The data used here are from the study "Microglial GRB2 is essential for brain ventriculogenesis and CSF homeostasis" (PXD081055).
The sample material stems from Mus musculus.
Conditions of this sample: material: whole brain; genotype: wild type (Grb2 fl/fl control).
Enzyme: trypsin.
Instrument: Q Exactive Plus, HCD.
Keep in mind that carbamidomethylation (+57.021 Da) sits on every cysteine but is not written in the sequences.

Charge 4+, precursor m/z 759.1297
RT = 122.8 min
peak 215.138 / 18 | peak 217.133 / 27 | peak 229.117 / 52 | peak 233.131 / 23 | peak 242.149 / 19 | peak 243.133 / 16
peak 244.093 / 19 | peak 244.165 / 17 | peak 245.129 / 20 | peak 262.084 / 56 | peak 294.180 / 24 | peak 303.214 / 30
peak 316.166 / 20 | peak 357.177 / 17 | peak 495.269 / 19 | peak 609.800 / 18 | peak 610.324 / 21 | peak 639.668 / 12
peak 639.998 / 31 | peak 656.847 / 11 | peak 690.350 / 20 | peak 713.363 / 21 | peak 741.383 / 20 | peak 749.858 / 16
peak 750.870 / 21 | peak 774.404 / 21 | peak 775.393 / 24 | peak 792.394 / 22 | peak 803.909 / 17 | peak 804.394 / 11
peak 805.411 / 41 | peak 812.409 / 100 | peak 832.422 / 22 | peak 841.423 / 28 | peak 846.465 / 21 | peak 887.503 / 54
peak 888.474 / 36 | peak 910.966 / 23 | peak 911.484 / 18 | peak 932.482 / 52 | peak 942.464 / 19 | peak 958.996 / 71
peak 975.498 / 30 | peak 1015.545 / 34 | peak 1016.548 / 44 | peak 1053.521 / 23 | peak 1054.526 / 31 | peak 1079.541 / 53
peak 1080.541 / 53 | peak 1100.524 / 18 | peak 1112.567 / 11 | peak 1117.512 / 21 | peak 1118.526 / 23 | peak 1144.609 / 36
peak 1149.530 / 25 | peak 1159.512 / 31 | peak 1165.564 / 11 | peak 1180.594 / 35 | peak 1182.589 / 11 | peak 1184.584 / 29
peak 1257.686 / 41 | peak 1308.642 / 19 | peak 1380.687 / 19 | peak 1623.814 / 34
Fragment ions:
| m/z | ion |
|---|---|
| 303.214 | y2 |
| 774.404 | y6 |
| 932.482 | y8 |
| 1079.541 | y9 |
| 1180.594 | y10 |
| 1308.642 | y11 |
| 690.350 | y12(2+) |
| 1623.814 | y14 |
| 812.409 | y14(2+) |
| 958.996 | y17(2+) |
| 639.668 | y17(3+) |
| 1015.545 | y18(2+) |
| 229.117 | b2 |
| 357.177 | b3 |
| 1117.512 | b10 |
| 1053.521 | b10-CH4SO |
| 294.180 | PPV internal |
| 316.166 | PFA internal |
| 1054.526 | b10-CH4SO isotope |
| 1080.541 | y9 isotope |
Rank 1: DLQGM(ox)EGEKLPPVPFAQTFGTNLEDRK
Confidence in the match: strong, 90%
PTMs: oxidation on M5
Calculated mass: 3032.4913 Da
Intensity explained: 40%
From protein: Microtubule-associated protein 2 (Map2, P20357)
Protein's organism: Mus musculus
Observed mass: 3032.490 Da
Order not fixed by the main ion series: D1-L2, G4-K9, P11-V13, P14-F15, G20-T21, N22-D25, R26-K27